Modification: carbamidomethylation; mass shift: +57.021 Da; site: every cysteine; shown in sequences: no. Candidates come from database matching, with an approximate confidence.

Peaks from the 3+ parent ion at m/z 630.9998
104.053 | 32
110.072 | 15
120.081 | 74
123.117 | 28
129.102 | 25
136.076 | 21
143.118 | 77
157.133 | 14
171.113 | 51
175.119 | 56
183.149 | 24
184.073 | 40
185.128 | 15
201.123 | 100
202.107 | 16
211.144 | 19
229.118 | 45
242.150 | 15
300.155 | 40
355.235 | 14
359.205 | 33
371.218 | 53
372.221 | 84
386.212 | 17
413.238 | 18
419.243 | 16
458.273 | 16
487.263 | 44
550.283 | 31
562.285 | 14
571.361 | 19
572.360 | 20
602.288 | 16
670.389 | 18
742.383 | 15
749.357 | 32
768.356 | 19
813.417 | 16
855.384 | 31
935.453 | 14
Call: AVELAEVLMSVFDTPNR - high
Molecular formula: C83H135N21O27S; Backbone bonds with an ion: 9 of 16; Source protein: alpha-1,2-Mannosidase (gh47-6, V5IMQ2); Neutral mass: 1889.978 Da; Order taken from the database: A1-V2, A5-M9, S10-V11, P15-N16
Peak identities: 104.053: Imm-M | 120.081: Imm-F | 143.118: a2 | 171.113: b2 | 175.119: y1 | 300.155: b3 | 386.212: y3 | 413.238: b4 | 487.263: y4 | 602.288: y5 | 749.357: y6 | 935.453: y8

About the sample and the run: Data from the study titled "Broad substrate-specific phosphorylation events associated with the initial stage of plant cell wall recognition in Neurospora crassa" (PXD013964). The sample under study is from Neurospora crassa. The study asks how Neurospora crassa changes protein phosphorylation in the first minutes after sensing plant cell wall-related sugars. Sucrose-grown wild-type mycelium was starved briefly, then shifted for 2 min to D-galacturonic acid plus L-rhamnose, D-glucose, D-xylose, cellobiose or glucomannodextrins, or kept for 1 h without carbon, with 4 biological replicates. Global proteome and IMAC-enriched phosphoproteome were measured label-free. Conditions of this sample: strain: FGSC 2489; genotype: wild type; medium: Vogel's salts, pre-grown on 2% sucrose; treatment: glucomannodextrins; dose: 2 mM; time: 2 minute. The protein sample was treated with trypsin for digestion. The mass spectrometer was Q Exactive.